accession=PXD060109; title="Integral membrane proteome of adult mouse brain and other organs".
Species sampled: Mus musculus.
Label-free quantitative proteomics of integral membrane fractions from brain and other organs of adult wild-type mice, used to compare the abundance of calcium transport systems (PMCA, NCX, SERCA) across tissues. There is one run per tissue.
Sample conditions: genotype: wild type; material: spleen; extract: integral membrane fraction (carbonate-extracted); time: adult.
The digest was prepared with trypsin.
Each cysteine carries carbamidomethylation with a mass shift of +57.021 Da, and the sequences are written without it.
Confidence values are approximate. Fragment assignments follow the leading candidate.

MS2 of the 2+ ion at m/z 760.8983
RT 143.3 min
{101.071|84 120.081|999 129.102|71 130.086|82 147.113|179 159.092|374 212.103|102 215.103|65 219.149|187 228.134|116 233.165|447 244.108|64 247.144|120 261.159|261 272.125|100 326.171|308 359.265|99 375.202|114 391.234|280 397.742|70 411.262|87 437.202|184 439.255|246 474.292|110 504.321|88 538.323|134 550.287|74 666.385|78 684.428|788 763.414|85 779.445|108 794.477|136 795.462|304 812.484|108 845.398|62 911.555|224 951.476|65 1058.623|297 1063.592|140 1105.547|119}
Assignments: y1 = 147.113 | y3 = 391.234 | y4 = 504.321 | y6 = 779.445 | y9 = 1063.592 | b2 = 215.103 | b3 = 272.125 | y1-H2O = 129.102 | y1-NH3 = 130.086 | NIF internal = 375.202 | imm(Q) = 101.071 | imm(F) = 120.081 | imm(W) = 159.092
Candidates:
- (fo)-SVGWGNIFQLPFK - 0.65
- S(fo)VGWGNIFQLPFK - 0.20